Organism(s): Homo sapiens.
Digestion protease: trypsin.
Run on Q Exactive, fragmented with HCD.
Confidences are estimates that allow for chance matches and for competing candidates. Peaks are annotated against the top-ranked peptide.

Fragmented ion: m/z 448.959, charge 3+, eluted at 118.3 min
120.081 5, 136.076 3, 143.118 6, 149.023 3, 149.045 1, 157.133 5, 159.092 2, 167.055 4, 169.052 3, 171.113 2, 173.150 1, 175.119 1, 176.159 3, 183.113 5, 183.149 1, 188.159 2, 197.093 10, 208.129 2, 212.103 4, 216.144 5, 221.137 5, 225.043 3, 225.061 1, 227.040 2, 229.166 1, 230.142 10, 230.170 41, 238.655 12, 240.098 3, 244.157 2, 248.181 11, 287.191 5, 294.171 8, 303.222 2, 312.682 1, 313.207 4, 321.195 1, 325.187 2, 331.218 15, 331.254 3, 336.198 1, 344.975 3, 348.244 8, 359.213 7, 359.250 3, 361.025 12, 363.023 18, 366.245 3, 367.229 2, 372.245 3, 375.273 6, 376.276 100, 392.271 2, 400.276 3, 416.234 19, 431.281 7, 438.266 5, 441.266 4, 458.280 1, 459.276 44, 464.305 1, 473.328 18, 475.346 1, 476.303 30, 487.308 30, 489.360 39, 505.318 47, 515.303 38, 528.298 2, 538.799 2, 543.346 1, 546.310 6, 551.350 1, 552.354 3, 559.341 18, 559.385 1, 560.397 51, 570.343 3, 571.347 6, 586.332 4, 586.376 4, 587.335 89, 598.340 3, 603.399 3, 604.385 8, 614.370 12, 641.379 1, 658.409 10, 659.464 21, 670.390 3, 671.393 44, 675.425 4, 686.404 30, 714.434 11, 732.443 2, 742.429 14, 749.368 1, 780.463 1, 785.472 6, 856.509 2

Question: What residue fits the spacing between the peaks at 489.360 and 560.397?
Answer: The two peaks differ by 71.037; this matches alanine (A), residue mass 71.037.

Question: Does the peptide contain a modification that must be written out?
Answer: Yes, as follows: a TMT 6/10/11-plex tag on the N-terminus and a TMT 6/10/11-plex tag on K8.

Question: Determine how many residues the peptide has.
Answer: Length: 8 residues.

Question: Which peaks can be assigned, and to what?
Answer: 376.276 y1 +K(tmt); 489.360 y2 +I; 560.397 y3 +A; 659.464 y4 +V; 331.218 b1 +(tmt)-T; 459.276 b2 +Q; 587.335 b3 +Q; 686.404 b4 +V; 785.472 b5 +V; 856.509 b6 +A; 359.250 y1-NH3; 441.266 b2-H2O; 303.222 a1; 431.281 a2; 559.341 a3; 658.409 a4; 143.118 int(VA-CO); 171.113 int(VA); 230.170 cleaved tag

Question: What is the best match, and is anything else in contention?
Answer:
  (tmt)-TQQVVAIK(tmt) (firm, 99%)
Probable second peptide in the scan: (tmt)-EGVVGAVEK(tmt), charge 3, m/z 449.27; its peaks: 416.234 b2; 505.318 y2; 515.303 b3; 604.385 y3; 614.370 b4; 671.393 b5; 675.425 y4; 732.443 y5; 742.429 b6